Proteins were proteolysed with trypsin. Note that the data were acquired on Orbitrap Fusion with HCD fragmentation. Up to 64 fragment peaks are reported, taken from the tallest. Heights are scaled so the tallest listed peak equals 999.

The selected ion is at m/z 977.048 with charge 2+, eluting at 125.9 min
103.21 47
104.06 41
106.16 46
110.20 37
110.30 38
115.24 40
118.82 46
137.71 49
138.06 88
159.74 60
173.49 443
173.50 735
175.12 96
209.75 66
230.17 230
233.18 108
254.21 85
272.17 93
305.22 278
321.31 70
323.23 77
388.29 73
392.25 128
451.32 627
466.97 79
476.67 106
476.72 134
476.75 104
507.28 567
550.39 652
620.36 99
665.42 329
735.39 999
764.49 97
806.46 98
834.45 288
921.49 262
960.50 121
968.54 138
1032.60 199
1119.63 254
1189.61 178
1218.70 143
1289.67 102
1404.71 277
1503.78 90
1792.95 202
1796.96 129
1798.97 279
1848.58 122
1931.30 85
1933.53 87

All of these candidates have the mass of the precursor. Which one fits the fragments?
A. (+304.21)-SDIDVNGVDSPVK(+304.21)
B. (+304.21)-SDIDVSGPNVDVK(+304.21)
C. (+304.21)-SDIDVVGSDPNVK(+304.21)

(B)
b and y ions with a match: 9 for A, 14 for B and 10 for C.

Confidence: secure, 99%
Fragment ions:
- 451.32: y1
- 550.39: y2
- 665.42: y3
- 764.49: y4
- 1032.60: y7
- 1119.63: y8
- 1218.70: y9
- 392.25: b1
- 507.28: b2
- 620.36: b3
- 735.39: b4
- 834.45: b5
- 921.49: b6
- 1189.61: b9
- 960.50: b7-H2O
- 806.46: a5
- 305.22: intact tag